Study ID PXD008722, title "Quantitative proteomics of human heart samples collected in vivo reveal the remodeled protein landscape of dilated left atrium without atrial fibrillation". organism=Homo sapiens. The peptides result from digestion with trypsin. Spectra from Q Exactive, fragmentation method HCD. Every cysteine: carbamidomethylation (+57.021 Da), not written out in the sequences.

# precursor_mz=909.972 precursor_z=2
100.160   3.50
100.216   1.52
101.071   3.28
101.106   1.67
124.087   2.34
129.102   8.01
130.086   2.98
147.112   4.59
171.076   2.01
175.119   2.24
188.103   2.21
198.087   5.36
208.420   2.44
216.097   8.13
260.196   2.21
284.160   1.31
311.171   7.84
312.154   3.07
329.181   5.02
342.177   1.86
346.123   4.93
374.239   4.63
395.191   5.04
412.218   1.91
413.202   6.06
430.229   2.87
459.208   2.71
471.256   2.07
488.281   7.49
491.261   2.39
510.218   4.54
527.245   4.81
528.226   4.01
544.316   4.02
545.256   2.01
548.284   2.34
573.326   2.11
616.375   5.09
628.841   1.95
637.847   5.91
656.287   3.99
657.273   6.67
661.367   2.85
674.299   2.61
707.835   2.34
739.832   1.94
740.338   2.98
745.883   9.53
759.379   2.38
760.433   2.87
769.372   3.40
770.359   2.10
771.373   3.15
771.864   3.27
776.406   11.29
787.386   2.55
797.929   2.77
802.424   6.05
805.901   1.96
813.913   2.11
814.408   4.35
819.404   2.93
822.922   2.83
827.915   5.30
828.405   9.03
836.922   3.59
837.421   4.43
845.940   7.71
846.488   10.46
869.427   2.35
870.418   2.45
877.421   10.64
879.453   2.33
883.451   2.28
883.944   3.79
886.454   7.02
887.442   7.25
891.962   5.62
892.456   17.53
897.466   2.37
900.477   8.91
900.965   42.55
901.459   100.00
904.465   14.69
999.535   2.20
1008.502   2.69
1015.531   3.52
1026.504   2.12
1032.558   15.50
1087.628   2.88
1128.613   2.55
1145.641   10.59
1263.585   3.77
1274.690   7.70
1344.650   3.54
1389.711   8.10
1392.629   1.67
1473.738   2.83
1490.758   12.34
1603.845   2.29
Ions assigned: {"a_1+": 101.071, "K immonium": 101.106, "y_1-H2O+": 129.102, "y_1-NH3+": 130.086, "y_1+": 147.112, "a_2+": 188.103, "b_2-H2O+": 198.087, "b_2+": 216.097, "y_2+": 260.196, "b_3-H2O+": 311.171, "b_3-NH3+": 312.154, "b_3+": 329.181, "int NNL": 342.177, "int TDE": 346.123, "y_3+": 374.239, "b_4-H2O+": 412.218, "b_4-NH3+": 413.202, "b_4+": 430.229, "int ITDE": 459.208, "y_4-NH3+": 471.256, "y_4+": 488.281, "b_5-H2O+": 527.245, "b_5-NH3+": 528.226, "b_5+": 545.256, "y_9++": 573.326, "y_5+": 616.375, "y_10-H2O++": 628.841, "y_10++": 637.847, "b_6-H2O+": 656.287, "b_6-NH3+": 657.273, "b_6+": 674.299, "y_12++": 745.883, "y_6-NH3+": 759.379, "b_7-H2O+": 769.372, "b_7-NH3+": 770.359, "b_13-H2O++": 771.373, "b_13-NH3++": 771.864, "y_6+": 776.406, "b_7+": 787.386, "y_13++": 802.424, "b_14-H2O++": 827.915, "b_14-NH3++": 828.405, "b_14++": 836.922, "y_14-NH3++": 837.421, "y_14++": 845.940, "y_7-NH3+": 887.442, "b_8-H2O+": 897.466, "precursor-H2O++": 900.965, "precursor-NH3++": 901.459, "y_7+": 904.465, "y_8-NH3+": 1015.531, "b_9-NH3+": 1026.504, "y_8+": 1032.558, "y_9-NH3+": 1128.613, "y_9+": 1145.641, "y_10+": 1274.690, "y_11+": 1389.711, "y_12-NH3+": 1473.738, "y_12+": 1490.758, "y_13+": 1603.845}
Shortlist:
- QSITDELKQCKNNLK [almost certain]
Calculated monoisotopic mass: 1817.9305 Da; Matched intensity: 74%; Cleavages seen: 14 of 14; Protein: Sarcolemmal membrane-associated protein (SLMAP, Q14BN4); Neutral mass: 1817.929 Da; Order not fixed by the main ion series: none